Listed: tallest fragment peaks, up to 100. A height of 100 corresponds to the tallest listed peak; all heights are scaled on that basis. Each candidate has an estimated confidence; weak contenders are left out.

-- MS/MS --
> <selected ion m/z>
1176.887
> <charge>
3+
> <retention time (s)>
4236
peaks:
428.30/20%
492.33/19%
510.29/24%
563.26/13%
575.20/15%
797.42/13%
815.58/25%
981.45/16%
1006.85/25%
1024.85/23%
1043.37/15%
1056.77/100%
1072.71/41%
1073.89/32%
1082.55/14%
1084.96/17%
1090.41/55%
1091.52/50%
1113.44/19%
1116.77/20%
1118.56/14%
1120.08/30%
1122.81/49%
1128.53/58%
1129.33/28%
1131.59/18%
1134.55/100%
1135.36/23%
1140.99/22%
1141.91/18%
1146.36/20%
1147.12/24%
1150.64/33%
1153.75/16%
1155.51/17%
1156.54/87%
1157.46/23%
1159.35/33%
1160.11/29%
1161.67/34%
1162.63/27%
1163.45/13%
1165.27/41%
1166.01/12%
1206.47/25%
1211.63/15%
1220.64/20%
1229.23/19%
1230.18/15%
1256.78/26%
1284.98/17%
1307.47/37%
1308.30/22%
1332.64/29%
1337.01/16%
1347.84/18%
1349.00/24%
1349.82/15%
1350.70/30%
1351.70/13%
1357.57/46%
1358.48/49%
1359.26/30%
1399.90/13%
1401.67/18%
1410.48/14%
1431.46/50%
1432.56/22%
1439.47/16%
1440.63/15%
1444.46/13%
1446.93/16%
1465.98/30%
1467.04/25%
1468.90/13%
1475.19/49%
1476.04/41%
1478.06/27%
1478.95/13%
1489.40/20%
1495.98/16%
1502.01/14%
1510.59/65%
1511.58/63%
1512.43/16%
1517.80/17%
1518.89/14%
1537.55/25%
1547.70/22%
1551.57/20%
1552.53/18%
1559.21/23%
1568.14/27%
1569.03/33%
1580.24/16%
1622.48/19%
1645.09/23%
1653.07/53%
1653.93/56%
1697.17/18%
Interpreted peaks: none
Proposed sequence: unknown
Measured neutral mass: 3527.639 Da

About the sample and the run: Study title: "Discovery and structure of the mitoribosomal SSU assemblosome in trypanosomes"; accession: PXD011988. The sample is from Trypanosoma brucei brucei TREU927. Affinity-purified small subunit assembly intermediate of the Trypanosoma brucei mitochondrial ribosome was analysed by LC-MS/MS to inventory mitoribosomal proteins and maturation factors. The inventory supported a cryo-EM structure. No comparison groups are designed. Protein cleavage by trypsin. Tandem mass spectra were obtained on LTQ Orbitrap Elite. The fragment scans are low resolution (about ±0.5 m/z).